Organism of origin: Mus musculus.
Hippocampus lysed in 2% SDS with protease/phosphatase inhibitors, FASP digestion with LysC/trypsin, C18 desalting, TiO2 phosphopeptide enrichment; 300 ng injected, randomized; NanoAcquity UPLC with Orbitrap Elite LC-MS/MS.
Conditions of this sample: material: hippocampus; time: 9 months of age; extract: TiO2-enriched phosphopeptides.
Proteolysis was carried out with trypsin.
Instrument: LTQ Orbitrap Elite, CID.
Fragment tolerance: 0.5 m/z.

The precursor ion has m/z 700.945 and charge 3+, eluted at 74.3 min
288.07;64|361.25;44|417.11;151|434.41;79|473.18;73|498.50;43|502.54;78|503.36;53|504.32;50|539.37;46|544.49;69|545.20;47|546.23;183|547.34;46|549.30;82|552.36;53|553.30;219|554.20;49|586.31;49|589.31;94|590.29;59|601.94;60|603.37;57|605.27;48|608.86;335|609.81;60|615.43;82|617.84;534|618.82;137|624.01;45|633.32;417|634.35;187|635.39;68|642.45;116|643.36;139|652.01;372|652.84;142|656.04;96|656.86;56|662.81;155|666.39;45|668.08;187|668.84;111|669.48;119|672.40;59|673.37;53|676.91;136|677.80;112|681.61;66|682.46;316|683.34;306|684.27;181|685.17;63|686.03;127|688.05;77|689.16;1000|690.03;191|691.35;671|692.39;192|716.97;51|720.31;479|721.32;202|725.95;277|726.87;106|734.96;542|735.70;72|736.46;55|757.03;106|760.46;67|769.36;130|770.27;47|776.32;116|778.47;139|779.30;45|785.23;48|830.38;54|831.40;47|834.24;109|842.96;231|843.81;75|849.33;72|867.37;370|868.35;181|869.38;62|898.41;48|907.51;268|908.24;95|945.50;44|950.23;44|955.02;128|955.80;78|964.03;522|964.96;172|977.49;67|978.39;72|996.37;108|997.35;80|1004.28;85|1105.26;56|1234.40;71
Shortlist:
#1 GHS[Phospho]PEDDWTEFSSEEIR (confidence 0.99)
Modifications: phosphorylation on S3; Chemical formula: C86H122N23O37P; Calculated mass: 2099.8110 Da; Share of listed intensity explained: 50%; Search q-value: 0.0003; Protein's organism: Mus musculus; Observed mass: 2099.813 Da; Order not fixed by the main ion series: G1-W8
Labelled peaks:
ion	m/z
y2	288.07
y3	417.11
y4	546.23
y5	633.32
y6	720.31
y7	867.37
y8	996.37
y9^2	549.30
b8	1004.28
b9	1105.26
b9^2	553.30
b10	1234.40
b10^2	617.84
b11^2	691.35
b12^2	734.96
b13^2	778.47
b14^2	842.96
b15^2	907.51
b16^2	964.03
y7-H2O	849.33
b6-H3PO4	605.27
b10-H2O^2	608.86
b12-H3PO4^2	686.03
b12-H2O^2	725.95
b13-H2O^2	769.36
b16-H2O^2	955.02
y10^2 or b11-H3PO4^2	642.45
y4 isotope	547.34
y5 isotope	634.35
y6 isotope	721.32
y7 isotope	868.35
y8 isotope	997.35